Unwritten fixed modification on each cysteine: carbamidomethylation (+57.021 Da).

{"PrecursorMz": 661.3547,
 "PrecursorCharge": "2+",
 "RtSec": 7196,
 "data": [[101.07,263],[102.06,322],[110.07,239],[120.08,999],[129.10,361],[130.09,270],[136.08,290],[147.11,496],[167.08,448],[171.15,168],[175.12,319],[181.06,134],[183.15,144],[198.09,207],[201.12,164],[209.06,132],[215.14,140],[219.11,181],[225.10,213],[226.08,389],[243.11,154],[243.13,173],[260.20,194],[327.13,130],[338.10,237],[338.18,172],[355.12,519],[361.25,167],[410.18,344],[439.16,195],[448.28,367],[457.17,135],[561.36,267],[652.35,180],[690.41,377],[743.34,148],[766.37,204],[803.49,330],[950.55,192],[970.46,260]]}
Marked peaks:
imm(F): 120.08
b3-NH3: 355.12
y1: 147.11
b2-NH3: 226.08
y6: 690.41
y4: 448.28
y1-H2O: 129.10
y7: 803.49
imm(E): 102.06
y1-NH3: 130.09
y5: 561.36
a1: 101.07
b2-H2O: 225.10
y2: 260.20
y8: 950.55
prec-H2O^2: 652.35
internal-LE: 243.13
y3: 361.25
internal-IS: 201.12
b2: 243.11
b6-H2O: 743.34
internal-TL: 215.14
Best candidate: QNEFLEISTLK [99%]
Molecular formula: C59H96N14O20 | Monoisotopic mass: 1320.6925 Da | Share of listed intensity explained: 63% | Cleavages seen: 9 of 10 | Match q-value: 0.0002 | Source protein: E3 UFM1-protein ligase 1 homolog (ufl-1, Q17750) | Taxon: Caenorhabditis elegans | Residues whose order the peaks leave open: Q1-N2

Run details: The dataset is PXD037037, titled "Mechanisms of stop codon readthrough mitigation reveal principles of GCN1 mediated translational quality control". Species in the dataset: Caenorhabditis elegans and Homo sapiens. Enzyme used for proteolysis: trypsin. Instrument and fragmentation method: Q Exactive HF, HCD.